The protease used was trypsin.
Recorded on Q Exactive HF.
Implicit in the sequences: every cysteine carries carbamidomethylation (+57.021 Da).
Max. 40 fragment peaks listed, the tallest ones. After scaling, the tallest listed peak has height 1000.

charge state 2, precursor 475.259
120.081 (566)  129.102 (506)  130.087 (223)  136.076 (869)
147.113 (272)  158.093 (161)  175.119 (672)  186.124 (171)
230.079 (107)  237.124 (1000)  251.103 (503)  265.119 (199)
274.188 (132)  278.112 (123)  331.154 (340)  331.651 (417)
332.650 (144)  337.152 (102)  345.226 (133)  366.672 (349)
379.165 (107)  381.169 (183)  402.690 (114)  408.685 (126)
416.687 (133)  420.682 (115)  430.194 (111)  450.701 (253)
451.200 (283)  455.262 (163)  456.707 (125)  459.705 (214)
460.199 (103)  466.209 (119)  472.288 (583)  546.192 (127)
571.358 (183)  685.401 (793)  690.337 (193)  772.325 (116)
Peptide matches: {"TYNVPTVR": "near certain, 98%"}
Modified residues: none | Share of listed intensity explained: 45% | Backbone bonds with an ion: 5 of 7 | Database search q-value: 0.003 | Stretches of unproven order: T1-Y2, P5-T6
Peak labels:
120.081 (566) [?]  129.102 (506) [?]  130.087 (223) [?]  136.076 (869) [immonium Y]
147.113 (272) [?]  158.093 (161) [y(1)-NH3]  175.119 (672) [y(1)]  186.124 (171) [?]
230.079 (107) [?]  237.124 (1000) [a(2)]  251.103 (503) [?]  265.119 (199) [b(2)]
274.188 (132) [y(2)]  278.112 (123) [internal-YN]  331.154 (340) [?]  331.651 (417) [?]
332.650 (144) [?]  337.152 (102) [?]  345.226 (133) [?]  366.672 (349) [?]
379.165 (107) [b(3)]  381.169 (183) [?]  402.690 (114) [?]  408.685 (126) [?]
416.687 (133) [?]  420.682 (115) [?]  430.194 (111) [?]  450.701 (253) [?]
451.200 (283) [?]  455.262 (163) [y(4)-NH3]  456.707 (125) [?]  459.705 (214) [?]
460.199 (103) [?]  466.209 (119) [?]  472.288 (583) [y(4)]  546.192 (127) [?]
571.358 (183) [y(5)]  685.401 (793) [y(6)]  690.337 (193) [?]  772.325 (116) [?]